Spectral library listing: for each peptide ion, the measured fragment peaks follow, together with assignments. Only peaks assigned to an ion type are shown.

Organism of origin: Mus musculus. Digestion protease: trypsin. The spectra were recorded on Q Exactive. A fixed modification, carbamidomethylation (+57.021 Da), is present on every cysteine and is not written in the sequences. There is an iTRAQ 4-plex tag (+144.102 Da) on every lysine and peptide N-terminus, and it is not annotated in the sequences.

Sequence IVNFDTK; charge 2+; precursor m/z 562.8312
392.262 | 100 = y2
291.215 | 99 = y1
145.108 | 93 = whole tag
867.469 | 84 = y6
258.193 | 34 = b1
768.403 | 30 = y5
120.081 | 30 = imm F
230.198 | 22 = a1
654.360 | 17 = y4
733.404 | 16 = b5
507.290 | 16 = y3
637.328 | 16 = y4-NH3
357.261 | 11 = b2
471.304 | 10 = b3
434.238 | 8 = y6++
Confidence in the match: high, 99%

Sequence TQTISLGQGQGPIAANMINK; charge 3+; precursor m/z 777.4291
405.258 | 100 = y2
657.369 | 85 = b5-H2O
291.215 | 74 = y1
905.500 | 71 = y7
675.380 | 68 = b5
475.264 | 64 = b3
518.341 | 63 = y3
457.252 | 62 = b3-H2O
588.348 | 59 = b4
834.463 | 57 = y6
183.149 | 56 = internal PI-CO
770.452 | 51 = b6-H2O
763.427 | 51 = y5
186.087 | 45 = internal GQ
570.338 | 44 = b4-H2O
145.109 | 38 = whole tag
649.383 | 32 = y4
845.485 | 28 = b7
388.231 | 22 = y2-NH3
1115.633 | 22 = y9
155.082 | 19 = internal GP
246.156 | 19 = b1
211.144 | 18 = internal PI
374.217 | 17 = b2
973.544 | 17 = b8
1215.646 | 16 = b11
1172.658 | 16 = y10
501.279 | 15 = y8-NH3++
127.086 | 14 = internal GP-CO
388.164 | 14 = internal AANM
788.462 | 13 = b6
243.109 | 13 = internal GQG
888.473 | 13 = y7-NH3
560.354 | 13 = a4
1018.584 | 12 = y8
257.125 | 11 = internal AAN
Confidence in the match: high, 99%

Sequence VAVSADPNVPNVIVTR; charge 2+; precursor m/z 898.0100
1108.646 | 100 = y10
311.171 | 35 = internal PNV
315.215 | 34 = b2
414.283 | 23 = b3
212.103 | 23 = internal PN
244.177 | 21 = b1
145.108 | 21 = whole tag
798.483 | 21 = y7
687.379 | 18 = b6
386.288 | 17 = a3
483.305 | 13 = b4-H2O
424.255 | 13 = internal PNVI
175.119 | 11 = y1
216.182 | 10 = a1
501.315 | 8 = b4
523.324 | 6 = internal PNVIV
1381.742 | 6 = y13
621.336 | 6 = internal PNVPNV
781.458 | 5 = y7-NH3
1091.623 | 5 = y10-NH3
554.342 | 5 = b5-H2O
375.235 | 4 = y3
488.319 | 4 = y4
276.166 | 4 = y2
287.220 | 4 = a2
587.387 | 3 = y5
1551.848 | 3 = y15
572.352 | 3 = b5
410.240 | 3 = internal VPNV
259.140 | 3 = y2-NH3
994.567 | 3 = y9-NH3
1223.675 | 3 = y11
522.268 | 3 = internal PNVPN
1011.593 | 3 = y9
684.403 | 2 = y6-NH3
327.130 | 2 = internal DPN
1294.712 | 2 = y12
158.092 | 2 = y1-NH3
1480.812 | 2 = y14
1090.639 | 2 = y10-H2O
274.103 | 2 = internal SAD
184.108 | 2 = internal PN-CO
Confidence in the match: high, 99%

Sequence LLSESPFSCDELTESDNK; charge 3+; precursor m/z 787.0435
405.258 | 100 = y2
674.385 | 98 = b5
656.371 | 65 = b5-H2O
607.317 | 60 = y4
837.408 | 52 = y6
291.215 | 51 = y1
587.353 | 47 = b4
145.108 | 39 = whole tag
736.360 | 30 = y5
258.193 | 28 = b1
458.310 | 27 = b3
371.277 | 26 = b2
918.507 | 20 = b7
520.285 | 19 = y3
440.299 | 19 = b3-H2O
388.231 | 19 = y2-NH3
363.097 | 18 = internal SCD
276.065 | 18 = internal CD
569.342 | 17 = b4-H2O
248.070 | 14 = internal SC
950.493 | 14 = y7
217.134 | 14 = internal PF-CO
405.108 | 14 = internal CDE
120.081 | 14 = imm F
245.077 | 13 = internal DE
133.043 | 12 = imm C(cam)
718.350 | 12 = y5-H2O
230.198 | 10 = a1
332.160 | 10 = internal SPF
646.391 | 9 = a5
314.150 | 9 = internal SPF-H2O
987.528 | 9 = b8-H2O
890.513 | 8 = a7
245.129 | 8 = internal PF
203.103 | 8 = internal TE-CO
771.438 | 8 = b6
215.139 | 7 = internal LT
819.397 | 7 = y6-H2O
231.097 | 7 = internal TE
197.129 | 7 = internal LT-H2O
559.360 | 7 = a4
820.386 | 6 = y6-NH3
1280.596 | 6 = b10
492.140 | 6 = internal SCDE
1005.539 | 5 = b8
217.082 | 5 = internal SE
Confidence in the match: high, 99%